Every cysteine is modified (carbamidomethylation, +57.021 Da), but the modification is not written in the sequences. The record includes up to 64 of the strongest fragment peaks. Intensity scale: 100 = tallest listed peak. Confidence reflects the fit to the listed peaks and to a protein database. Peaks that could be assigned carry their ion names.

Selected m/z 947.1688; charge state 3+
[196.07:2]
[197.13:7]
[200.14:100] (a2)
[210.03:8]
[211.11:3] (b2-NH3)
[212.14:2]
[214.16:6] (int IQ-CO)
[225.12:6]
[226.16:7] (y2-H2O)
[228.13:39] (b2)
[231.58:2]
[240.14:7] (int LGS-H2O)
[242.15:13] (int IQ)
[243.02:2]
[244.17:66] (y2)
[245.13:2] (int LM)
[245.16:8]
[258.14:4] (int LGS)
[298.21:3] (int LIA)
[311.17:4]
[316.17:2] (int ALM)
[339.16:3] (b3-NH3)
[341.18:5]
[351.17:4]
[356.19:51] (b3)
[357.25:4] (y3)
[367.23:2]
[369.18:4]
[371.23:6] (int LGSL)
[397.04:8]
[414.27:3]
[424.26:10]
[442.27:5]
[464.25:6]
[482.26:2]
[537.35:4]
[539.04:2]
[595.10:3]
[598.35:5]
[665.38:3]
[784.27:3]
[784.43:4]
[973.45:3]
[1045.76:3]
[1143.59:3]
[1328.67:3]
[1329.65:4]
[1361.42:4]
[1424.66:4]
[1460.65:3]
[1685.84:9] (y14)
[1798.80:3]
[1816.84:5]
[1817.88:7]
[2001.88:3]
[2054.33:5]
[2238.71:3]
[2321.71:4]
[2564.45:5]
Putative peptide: NIQLGSLIALMVEEGEDWKQVEIPK
Match probability: 0.90
Lower-ranked matches: none in contention
Modifications: none; Molecular formula: C127H207N31O40S; Calculated monoisotopic mass: 2838.4837 Da; Precursor error: +0.3 ppm; Intensity explained: 65%; Source protein: Pyruvate dehydrogenase protein X component, mitochondrial (Pdhx, Q8BKZ9); Observed mass: 2838.485 Da; Residues whose order the peaks leave open: N1-I2, L4-M11, V12-E22, P24-K25

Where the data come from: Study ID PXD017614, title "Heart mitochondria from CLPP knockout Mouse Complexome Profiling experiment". The origin of the sample is Mus musculus. Sample details: material: heart mitochondria; extract: digitonin, BN-PAGE gel slices. Cleavage enzyme: trypsin. Instrument = Q Exactive. Note that fragments of known charge are reported as if singly charged.